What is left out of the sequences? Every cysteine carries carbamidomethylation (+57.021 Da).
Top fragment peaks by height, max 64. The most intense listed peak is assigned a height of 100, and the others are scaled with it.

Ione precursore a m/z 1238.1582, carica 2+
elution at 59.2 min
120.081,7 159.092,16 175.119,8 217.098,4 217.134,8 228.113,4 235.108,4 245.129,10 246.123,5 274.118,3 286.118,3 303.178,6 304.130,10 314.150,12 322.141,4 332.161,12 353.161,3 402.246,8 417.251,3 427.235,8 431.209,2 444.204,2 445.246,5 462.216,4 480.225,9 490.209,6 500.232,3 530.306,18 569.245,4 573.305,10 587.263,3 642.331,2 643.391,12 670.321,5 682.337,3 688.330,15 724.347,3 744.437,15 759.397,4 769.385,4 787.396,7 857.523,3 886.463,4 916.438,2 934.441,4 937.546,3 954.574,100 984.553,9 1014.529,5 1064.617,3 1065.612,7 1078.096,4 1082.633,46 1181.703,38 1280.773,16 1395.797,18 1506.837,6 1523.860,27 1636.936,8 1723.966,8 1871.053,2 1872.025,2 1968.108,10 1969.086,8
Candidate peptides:
1. FSSWPFSIQDVVQPLTLQVQR 99%
Formula: C115H175N29O32; Error: +2.4 ppm; Intensity explained: 84%; Precursor neutral mass: 2474.302 Da
What each peak is:
mz,ion
120.081,imm F
159.092,imm W
175.119,y1
217.098,b2-H2O
217.134,internal-PF-CO
235.108,b2
245.129,internal-PF
246.123,internal-SW-CO
274.118,internal-SW
303.178,y2
304.130,b3-H2O
314.150,internal-PFS-H2O
322.141,b3
332.161,internal-PFS
402.246,y3
431.209,internal-WPF
445.246,internal-PFSI
490.209,b4-H2O
530.306,y4
573.305,internal-PFSIQ
587.263,b5-H2O
643.391,y5
688.330,internal-PFSIQD
744.437,y6
857.523,y7
934.441,b8-H2O
937.546,y8-NH3
954.574,y8
984.553,y17 2+
1064.617,y9-H2O
1065.612,y9-NH3
1082.633,y9
1181.703,y10
1280.773,y11
1395.797,y12
1506.837,y13-NH3
1523.860,y13
1636.936,y14
1723.966,y15
1871.053,y16
1968.108,y17

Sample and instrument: The sample was obtained from Homo sapiens. Protease used: trypsin. The peptide ions were fragmented by HCD.